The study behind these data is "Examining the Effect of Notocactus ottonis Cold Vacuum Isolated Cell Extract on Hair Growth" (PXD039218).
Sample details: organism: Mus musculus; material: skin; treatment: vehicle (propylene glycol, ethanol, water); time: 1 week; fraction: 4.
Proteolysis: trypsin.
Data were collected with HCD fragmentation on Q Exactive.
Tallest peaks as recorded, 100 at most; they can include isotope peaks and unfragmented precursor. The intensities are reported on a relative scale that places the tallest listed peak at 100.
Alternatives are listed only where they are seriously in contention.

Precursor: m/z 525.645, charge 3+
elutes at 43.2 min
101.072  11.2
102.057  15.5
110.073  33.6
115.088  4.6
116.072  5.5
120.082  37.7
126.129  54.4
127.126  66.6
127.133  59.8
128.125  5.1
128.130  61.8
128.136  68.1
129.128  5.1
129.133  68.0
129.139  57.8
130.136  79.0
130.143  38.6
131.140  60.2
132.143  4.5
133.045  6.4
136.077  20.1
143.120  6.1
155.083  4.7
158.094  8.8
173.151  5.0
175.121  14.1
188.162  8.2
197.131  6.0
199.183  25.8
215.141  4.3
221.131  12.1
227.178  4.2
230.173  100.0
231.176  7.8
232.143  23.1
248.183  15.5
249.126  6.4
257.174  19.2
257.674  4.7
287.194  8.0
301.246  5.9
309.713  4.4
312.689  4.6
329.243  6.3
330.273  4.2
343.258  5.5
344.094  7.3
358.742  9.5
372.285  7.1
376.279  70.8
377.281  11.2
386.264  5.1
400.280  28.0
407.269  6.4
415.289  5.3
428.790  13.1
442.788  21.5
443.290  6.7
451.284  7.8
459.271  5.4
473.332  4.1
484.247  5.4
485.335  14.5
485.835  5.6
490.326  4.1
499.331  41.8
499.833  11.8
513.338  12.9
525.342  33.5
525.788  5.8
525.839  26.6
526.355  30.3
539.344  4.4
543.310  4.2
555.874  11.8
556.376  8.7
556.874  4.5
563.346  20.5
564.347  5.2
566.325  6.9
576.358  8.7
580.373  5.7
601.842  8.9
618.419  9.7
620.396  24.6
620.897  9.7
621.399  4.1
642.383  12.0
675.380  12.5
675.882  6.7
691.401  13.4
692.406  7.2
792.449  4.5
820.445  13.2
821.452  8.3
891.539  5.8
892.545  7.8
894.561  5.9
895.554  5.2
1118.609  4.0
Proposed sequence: [TMT6plex]-GLYQELEHK[TMT6plex]
Estimated probability: 0.90
Share of listed intensity explained: 62% | Bonds covered: 8 of 8 | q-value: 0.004 | Neutral mass: 1573.913 Da | Residues the ladder does not order: none
Peaks accounted for:
101.072  immonium Q
102.057  immonium E
110.073  immonium H
126.129  reporter
127.126  reporter
127.133  reporter
128.125  reporter
128.130  reporter
128.136  reporter
129.128  reporter
129.133  reporter
129.139  reporter
130.136  reporter
130.143  reporter
131.140  reporter
132.143  reporter 13C
136.077  immonium Y
230.173  whole tag
231.176  whole tag 13C
257.174  y2++
257.674  y2++ 13C
287.194  b1
312.689  y3-H2O++
372.285  a2
376.279  y1
377.281  y1 13C
400.280  b2
513.338  y2
563.346  b3
564.347  b3 13C
642.383  y3
691.401  b4
692.406  b4 13C
792.449  a5
820.445  b5
821.452  b5 13C